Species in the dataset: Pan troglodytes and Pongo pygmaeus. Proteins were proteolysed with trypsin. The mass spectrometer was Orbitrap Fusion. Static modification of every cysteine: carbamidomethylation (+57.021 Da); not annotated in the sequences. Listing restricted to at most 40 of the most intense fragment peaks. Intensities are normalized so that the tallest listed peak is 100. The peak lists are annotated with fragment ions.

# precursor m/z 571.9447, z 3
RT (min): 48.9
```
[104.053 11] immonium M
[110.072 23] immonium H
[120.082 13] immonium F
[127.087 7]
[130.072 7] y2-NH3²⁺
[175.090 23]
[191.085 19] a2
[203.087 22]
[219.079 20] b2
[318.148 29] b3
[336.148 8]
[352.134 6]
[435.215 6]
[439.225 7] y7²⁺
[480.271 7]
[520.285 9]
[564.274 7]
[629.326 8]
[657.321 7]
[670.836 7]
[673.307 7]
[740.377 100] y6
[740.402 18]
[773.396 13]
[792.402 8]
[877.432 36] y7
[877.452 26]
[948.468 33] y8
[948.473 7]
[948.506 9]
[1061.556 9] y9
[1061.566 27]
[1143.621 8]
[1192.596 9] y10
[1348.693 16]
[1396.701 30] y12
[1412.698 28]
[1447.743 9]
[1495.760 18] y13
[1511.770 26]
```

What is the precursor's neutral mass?
First m/z − 1.00728, then × 3: 1712.812 Da.

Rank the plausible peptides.
  M[Oxidation]AVGFMLAHPYGFTR (prob. 98%)

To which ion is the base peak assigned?
The ion observed at m/z 740.377 is y6. It represents the last 6 residues (PYGFTR), charge 1+.

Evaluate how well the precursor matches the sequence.
A theoretical m/z of 571.9462 puts the error at -2.6 ppm.